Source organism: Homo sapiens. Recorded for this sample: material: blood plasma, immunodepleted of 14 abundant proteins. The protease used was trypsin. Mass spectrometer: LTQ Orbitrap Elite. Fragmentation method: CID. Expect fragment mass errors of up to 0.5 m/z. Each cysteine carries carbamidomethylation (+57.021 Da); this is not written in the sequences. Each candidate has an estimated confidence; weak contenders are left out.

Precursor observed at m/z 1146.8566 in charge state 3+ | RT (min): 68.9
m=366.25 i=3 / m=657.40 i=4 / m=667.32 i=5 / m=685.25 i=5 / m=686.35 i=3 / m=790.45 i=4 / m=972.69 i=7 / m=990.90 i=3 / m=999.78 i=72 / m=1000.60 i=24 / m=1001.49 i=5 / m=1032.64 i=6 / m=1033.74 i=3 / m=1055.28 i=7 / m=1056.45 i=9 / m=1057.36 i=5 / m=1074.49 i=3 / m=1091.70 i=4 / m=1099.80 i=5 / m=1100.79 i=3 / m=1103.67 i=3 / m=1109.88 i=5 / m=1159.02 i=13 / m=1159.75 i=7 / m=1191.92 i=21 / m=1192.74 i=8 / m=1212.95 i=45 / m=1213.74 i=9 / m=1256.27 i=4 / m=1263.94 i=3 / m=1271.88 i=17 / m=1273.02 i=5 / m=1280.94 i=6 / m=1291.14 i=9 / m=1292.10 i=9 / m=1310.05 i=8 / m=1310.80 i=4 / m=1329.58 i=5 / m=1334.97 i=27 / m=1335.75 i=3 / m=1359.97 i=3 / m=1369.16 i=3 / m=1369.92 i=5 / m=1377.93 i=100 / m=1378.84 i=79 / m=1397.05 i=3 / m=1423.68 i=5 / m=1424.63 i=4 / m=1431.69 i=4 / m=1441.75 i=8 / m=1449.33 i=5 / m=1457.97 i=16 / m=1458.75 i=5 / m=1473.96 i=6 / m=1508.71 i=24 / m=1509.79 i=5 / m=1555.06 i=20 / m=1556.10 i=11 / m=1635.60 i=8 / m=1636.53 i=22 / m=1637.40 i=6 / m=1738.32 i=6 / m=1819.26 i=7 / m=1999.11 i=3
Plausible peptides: {"IYM[Oxidation]TCPDCPSSIPTDSSNHQVLEAATESLAK": "fairly confident"}
Modified residues: oxidation on M3; Mass error: +1.6 ppm; Matched intensity: 40%; Cleavages seen: 10 of 30; Organism: Homo sapiens
Fragment ions: {"y26++": 1377.93, "y19++": 999.78, "y23++": 1191.92, "b28++": 1555.06, "y24++": 1271.88, "y27++": 1457.97, "y20++": 1056.45, "b12": 1441.75, "y10": 1032.64, "b12-H2O": 1423.68, "y21++": 1099.80, "b5-H2O": 667.32, "b5": 685.25, "y8": 790.45, "b12-H2O M+1": 1424.63, "y10 M+1": 1033.74, "b5 M+1": 686.35}